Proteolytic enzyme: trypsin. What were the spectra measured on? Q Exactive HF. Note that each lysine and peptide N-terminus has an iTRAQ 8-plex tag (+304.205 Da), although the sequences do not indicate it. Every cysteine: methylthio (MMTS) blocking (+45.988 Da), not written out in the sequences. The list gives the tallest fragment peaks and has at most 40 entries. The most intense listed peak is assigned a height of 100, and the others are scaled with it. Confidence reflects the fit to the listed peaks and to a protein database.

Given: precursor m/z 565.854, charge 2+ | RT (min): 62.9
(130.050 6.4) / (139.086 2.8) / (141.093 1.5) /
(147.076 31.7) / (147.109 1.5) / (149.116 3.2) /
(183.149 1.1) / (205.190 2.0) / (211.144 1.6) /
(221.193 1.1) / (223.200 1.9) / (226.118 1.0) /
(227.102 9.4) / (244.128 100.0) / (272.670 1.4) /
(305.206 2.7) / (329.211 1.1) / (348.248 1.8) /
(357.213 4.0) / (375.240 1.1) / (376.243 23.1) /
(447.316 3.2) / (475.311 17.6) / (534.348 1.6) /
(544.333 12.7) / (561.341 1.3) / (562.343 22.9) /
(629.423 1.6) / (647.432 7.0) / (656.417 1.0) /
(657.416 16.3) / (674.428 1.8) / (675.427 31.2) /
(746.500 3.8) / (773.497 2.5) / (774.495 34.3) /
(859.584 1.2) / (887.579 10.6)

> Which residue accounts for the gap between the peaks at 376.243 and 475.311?
Peak-to-peak difference 99.068; matches valine (V), residue mass 99.068.

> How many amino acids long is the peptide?
Its length is 8 residues.

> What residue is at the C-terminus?
Glutamine, i.e. Q.

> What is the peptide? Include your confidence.
AVSLVLPQ (very strong, 99%)

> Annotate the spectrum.
y1-NH3: 130.050
y1: 147.076
internal LP-CO: 183.149
internal LP: 211.144
y2-H2O: 226.118
y2-NH3: 227.102
y2: 244.128
a1: 348.248
y3: 357.213
b1: 376.243
a2: 447.316
b2: 475.311
a3: 534.348
b3-H2O: 544.333
b3: 562.343
a4: 647.432
b4-H2O: 657.416
b4: 675.427
a5: 746.500
b5: 774.495
a6: 859.584
b6: 887.579

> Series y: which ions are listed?
y1, y2 and y3.

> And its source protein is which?
Glyceraldehyde-3-phosphate dehydrogenase (LOC123098850, A0A3B6JMT4), residues 294 to 301; number of other genes with the same peptide: 2.

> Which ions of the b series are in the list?
b1, b2, b3, b4, b5 and b6.

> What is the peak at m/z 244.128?
That's y2 at m/z 244.128, in other words the last 2 residues (PQ), charge 1+.